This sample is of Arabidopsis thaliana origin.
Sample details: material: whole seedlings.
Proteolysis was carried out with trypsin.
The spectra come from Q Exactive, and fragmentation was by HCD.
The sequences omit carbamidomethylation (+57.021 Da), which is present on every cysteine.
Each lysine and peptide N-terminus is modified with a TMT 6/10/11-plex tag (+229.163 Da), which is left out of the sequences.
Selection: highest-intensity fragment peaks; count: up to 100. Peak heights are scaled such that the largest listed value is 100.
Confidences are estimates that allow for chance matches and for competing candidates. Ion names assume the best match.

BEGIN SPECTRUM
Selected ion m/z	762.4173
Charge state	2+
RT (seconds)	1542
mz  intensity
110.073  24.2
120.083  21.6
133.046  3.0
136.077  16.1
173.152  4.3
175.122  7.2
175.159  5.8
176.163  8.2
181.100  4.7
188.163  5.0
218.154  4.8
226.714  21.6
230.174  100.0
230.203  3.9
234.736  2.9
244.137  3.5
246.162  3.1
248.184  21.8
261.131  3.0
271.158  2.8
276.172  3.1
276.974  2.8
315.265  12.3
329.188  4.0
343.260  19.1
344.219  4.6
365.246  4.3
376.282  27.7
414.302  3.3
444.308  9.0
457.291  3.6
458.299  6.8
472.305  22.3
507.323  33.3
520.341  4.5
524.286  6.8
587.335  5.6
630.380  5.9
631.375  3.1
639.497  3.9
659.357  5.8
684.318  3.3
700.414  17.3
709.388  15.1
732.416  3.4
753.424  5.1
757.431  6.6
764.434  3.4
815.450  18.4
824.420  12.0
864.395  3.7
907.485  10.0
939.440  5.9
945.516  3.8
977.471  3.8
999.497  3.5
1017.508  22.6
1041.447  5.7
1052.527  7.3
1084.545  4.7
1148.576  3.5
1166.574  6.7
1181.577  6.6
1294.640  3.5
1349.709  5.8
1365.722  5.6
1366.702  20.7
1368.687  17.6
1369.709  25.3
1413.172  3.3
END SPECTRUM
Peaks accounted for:
y1 +K 376.282
y2 +M 507.323
y4 +SD 709.388
y5 +D 824.420
y6 +D 939.440
y7 +L 1052.527
y8 +E 1181.577
b1 +L 343.260
b2 +E 472.305
b4 +LD 700.414
b5 +D 815.450
b7 +SD 1017.508
b7-18 999.497
a1 315.265
a2 444.308
precursor-18(2+) 753.424
tag ion 230.174
Match: LELDDSDMK [99%]
Chemical formula: C59[13C]8H112N12[15N]2O23S | Monoisotopic mass: 1522.7955 Da | Error: +16.1 ppm | Measured neutral mass: 1522.820 Da | Stretches of unproven order: S6-D7